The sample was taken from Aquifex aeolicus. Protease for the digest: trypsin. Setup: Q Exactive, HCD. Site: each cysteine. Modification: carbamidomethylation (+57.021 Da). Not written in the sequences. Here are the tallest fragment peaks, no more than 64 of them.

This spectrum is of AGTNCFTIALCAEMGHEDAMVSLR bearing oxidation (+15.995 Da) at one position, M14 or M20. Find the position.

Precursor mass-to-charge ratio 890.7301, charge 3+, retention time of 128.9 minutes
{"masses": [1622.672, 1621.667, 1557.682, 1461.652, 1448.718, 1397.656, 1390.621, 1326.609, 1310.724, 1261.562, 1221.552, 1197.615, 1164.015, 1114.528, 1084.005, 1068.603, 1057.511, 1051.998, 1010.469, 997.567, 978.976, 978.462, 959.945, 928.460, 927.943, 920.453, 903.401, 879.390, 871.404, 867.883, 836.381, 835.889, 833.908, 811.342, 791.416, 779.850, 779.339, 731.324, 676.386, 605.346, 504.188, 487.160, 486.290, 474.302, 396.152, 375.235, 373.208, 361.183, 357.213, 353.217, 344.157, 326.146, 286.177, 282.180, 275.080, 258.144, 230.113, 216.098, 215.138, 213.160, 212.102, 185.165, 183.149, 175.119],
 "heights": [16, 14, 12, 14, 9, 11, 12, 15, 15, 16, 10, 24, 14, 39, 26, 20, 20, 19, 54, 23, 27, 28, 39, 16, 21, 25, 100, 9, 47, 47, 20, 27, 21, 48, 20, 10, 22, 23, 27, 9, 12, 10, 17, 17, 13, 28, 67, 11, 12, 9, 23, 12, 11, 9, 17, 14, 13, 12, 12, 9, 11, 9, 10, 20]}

Site assignment: M14 (AGTNCFTIALCAEM(ox)GHEDAMVSLR). The site that agrees with y6 at 676.386, y8 at 920.453 and y10 at 1114.528 is M14 and not M20.

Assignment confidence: 99%
Marked peaks: 175.12: y1, 212.10: b3-H2O, 215.14: internal TI, 216.10: internal TN, 230.11: b3, 275.08: internal NC, 286.18: internal TIA, 326.15: b4-H2O, 344.16: b4, 375.24: y3, 474.30: y4, 487.16: b5-NH3, 504.19: b5, 605.35: y5, 676.39: y6, 731.32: y13(2+), 779.34: y14-CH4SO(2+), 791.42: y7, 811.34: y14(2+), 835.89: y15-CH4SO(2+), 867.88: y15(2+), 871.40: y16-CH4SO(2+), 903.40: y16(2+), 920.45: y8, 927.94: y17-CH4SO(2+), 959.95: y17(2+), 1010.47: y18(2+), 1052.00: y19-CH4SO(2+), 1057.51: y9, 1084.01: y19(2+), 1114.53: y10, 1164.02: y20(2+), 1261.56: y11, 1326.61: y12-CH4SO, 1390.62: y12, 1397.66: y13-CH4SO, 1461.65: y13, 1557.68: y14-CH4SO, 1621.67: y14, 1622.67: y14 13C
Apparently also in the isolation window: IVSVALEAGANAVVIPEK, 2+, precursor 890.52. Ions: 213.16: b2, 373.21: y3, 486.29: y4, 997.57: y10, 1068.60: y11, 1310.72: y13